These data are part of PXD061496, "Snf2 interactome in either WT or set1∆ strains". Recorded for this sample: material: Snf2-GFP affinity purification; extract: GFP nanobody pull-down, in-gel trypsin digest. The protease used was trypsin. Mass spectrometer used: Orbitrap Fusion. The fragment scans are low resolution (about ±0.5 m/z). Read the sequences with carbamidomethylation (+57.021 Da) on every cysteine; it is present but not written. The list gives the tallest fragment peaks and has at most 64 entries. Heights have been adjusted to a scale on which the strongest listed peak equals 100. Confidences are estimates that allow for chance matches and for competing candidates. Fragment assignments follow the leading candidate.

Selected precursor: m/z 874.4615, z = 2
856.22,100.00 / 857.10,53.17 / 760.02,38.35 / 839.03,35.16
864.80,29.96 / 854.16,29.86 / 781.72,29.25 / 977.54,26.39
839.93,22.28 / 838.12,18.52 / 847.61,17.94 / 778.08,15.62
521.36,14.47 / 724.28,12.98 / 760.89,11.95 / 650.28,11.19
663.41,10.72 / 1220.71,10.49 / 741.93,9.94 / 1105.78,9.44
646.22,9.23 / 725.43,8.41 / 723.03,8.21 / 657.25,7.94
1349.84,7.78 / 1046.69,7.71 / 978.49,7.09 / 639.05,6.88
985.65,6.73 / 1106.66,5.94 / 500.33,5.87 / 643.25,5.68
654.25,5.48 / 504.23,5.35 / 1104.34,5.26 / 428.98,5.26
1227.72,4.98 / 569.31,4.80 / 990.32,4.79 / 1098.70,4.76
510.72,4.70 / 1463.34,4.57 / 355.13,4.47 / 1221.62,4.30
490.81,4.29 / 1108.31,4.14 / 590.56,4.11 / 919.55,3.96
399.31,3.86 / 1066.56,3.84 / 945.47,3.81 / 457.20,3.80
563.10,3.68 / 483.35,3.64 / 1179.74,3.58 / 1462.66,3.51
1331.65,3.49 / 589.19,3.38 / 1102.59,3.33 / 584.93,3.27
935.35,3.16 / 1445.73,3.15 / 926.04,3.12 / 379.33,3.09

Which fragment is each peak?
ion	m/z
b4	399.31
a5	500.33
y4-NH3	504.23
y4	521.36
b6	643.25
y5	650.28
y12-H2O++	723.03
y13++	781.72
y8	977.54
y8 13C	978.49
b9	985.65
b10	1098.70
y9	1105.78
y9 13C	1106.66
y10	1220.71
y10 13C	1221.62
b11	1227.72
y11-H2O	1331.65
y11	1349.84
y12-NH3	1445.73

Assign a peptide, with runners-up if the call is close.
1) SVVIEDKDVIETCLK, probability 99%

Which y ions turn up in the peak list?
y4, y5, y8, y9, y10, y11 and y13.